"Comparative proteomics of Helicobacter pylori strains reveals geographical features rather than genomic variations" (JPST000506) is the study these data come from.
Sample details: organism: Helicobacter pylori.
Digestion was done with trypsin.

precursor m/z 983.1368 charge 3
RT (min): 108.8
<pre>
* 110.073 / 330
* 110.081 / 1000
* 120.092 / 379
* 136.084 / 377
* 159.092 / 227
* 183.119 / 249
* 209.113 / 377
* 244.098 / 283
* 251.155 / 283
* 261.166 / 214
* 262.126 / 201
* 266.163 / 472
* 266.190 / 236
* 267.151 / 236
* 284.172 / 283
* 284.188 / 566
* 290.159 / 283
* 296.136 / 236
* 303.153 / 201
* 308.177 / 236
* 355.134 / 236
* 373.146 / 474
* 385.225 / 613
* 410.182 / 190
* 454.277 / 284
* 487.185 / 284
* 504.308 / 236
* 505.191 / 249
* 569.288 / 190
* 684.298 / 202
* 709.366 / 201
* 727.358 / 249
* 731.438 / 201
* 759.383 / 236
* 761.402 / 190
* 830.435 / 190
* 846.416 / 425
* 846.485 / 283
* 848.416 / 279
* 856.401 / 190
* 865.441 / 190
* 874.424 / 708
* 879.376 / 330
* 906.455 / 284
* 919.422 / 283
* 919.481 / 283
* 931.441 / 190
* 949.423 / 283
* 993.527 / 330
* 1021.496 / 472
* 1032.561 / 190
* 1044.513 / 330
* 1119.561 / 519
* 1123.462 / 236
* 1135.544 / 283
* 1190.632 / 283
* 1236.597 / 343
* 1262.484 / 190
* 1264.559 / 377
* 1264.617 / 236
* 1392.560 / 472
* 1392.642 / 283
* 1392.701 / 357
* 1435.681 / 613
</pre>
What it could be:
* DLRPSGTFFNEQDIHASIASGSYGIHK	99%
Chemical formula: C130H195N37O42
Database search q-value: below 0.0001
Protein match: Flavin prenyltransferase UbiX (ubiX, O26011)
Location: 55-81
Protein's organism: Helicobacter pylori
Annotation: imm H at 110.073, y2-H2O+ at 266.163, y2-NH3+ at 267.151, y2+ at 284.172, HAS internal at 296.136, b3+ at 385.225, y4+ at 454.277, b5+ at 569.288, b7-H2O+ at 709.366, b7+ at 727.358, y7+ at 761.402, y8-H2O+ at 830.435, y8+ at 848.416, b8-H2O+ at 856.401, b8+ at 874.424, b16-NH3++ at 906.455, y9+ at 919.481, b17-H2O++ at 949.423, b9+ at 1021.496, y10+ at 1032.561, y11+ at 1119.561, b10+ at 1135.544, y12+ at 1190.632, a11+ at 1236.597, b11+ at 1264.617, b12+ at 1392.642